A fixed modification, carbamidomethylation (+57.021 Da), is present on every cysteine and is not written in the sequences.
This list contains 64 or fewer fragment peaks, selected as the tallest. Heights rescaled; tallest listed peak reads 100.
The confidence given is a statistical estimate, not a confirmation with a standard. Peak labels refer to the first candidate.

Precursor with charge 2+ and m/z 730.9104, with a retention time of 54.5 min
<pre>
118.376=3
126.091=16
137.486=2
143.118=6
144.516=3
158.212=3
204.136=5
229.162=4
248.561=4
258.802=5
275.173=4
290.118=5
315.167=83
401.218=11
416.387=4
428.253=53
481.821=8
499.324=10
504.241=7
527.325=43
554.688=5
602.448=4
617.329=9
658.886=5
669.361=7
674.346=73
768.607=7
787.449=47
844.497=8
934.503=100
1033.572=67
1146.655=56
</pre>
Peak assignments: y2 204.136; y3 275.173; y5 504.241; y6 617.329; y7 674.346; y9 934.503; y10 1033.572; y11 1146.655; b3 315.167; b4 428.253; b5 527.325; b8 844.497; a5 499.324
Plausible peptides: {"[Acetyl]-SGKLVFLGLDNAGK": "98%"}
Calculated monoisotopic mass: 1459.8035 Da | Mass error: +1.9 ppm | Protein: Small COPII coat GTPase SAR1A (SAR1A, Q9NR31) | Species: Homo sapiens

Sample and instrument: This one is from Homo sapiens. Proteins were digested with trypsin. Fragmentation type: HCD.